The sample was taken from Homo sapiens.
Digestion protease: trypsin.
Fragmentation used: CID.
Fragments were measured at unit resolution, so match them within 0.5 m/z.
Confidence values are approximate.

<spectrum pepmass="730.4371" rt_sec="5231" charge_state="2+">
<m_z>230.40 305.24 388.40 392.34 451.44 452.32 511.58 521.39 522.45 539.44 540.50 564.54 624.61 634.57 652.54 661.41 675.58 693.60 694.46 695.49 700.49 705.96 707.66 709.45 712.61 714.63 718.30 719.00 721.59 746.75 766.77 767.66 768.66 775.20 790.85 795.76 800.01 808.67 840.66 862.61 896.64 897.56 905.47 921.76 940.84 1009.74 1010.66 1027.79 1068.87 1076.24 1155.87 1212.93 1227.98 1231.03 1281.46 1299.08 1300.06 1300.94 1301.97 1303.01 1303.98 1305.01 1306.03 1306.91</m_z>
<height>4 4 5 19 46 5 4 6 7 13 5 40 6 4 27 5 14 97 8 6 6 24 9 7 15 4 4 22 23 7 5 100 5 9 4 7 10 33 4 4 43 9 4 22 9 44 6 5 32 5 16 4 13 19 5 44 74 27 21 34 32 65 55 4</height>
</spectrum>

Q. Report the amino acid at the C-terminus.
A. Lysine (K)

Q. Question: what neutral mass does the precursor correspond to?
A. The neutral mass is 1458.860 Da, from (m/z − 1.00728) × 2.

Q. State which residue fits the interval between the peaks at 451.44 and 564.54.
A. The peaks are 113.10 apart, matching leucine or isoleucine (L/I) with residue mass 113.08.

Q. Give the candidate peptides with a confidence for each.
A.
1) (tmtpro)-SFLDELK(tmtpro): confident, 99%

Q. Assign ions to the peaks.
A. 767.66 b4; 693.60 y3; 451.44 y1; 1009.74 b6; 896.64 b5; 564.54 y2; 808.67 y4; 1068.87 y6; 652.54 b3; 721.59 precursor-H2O^2+; 921.76 y5; 392.34 b1; 675.58 y3-H2O; 539.44 b2; 897.56 b5 isotope; 694.46 y3 isotope; 522.45 b2-NH3; 1010.66 b6 isotope; 521.39 b2-H2O; 624.61 a3; 768.66 b4 isotope; 452.32 y1 isotope; 540.50 b2 isotope; 511.58 a2; 634.57 b3-H2O

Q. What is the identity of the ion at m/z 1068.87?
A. The m/z 1068.87 peak is y6, meaning the last 6 residues (FLDELK), charge 1+.

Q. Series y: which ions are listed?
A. y1, y2, y3, y4, y5 and y6.